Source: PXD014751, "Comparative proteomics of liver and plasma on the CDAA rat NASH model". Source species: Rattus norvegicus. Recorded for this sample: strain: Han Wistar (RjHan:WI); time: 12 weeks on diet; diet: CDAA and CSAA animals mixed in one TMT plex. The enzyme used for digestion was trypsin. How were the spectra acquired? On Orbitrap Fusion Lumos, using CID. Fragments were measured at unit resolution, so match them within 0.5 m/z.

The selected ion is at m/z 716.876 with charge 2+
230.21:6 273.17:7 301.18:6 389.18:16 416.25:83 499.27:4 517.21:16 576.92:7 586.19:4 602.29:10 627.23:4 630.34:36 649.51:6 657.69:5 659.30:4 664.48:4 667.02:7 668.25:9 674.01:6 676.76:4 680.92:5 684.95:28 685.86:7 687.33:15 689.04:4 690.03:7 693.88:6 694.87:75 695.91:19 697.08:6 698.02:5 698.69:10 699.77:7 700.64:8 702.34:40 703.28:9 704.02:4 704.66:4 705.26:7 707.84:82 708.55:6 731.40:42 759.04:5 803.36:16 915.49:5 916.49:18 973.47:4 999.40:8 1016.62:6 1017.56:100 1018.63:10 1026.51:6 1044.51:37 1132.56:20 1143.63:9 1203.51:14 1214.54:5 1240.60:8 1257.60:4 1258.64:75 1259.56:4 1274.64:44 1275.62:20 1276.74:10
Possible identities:
#1 (tmt)-ADTLTPSEVDR: 0.99
Modified residues: a TMT 6/10/11-plex tag on the N-terminus | Elemental formula: C57[13C]4H102N15[15N]O23 | Measured neutral mass: 1431.737 Da | Order taken from the database: P6-S7
Identified fragments: b1 = 301.18 | y3 = 389.18 | b2 = 416.25 | b3-18 = 499.27 | b3 = 517.21 | a4 = 602.29 | b4 = 630.34 | y6 = 702.34 | y6+i = 703.28 | precursor-18^2 = 707.84 | b5 = 731.40 | y7 = 803.36 | b7 = 915.49 | y8 = 916.49 | a8 = 1016.62 | y9 = 1017.56 | y9+i = 1018.63 | b8-18 = 1026.51 | b8 = 1044.51 | y10 = 1132.56 | b9 = 1143.63 | b10-18 = 1240.60 | b10 = 1258.64 | b10+i = 1259.56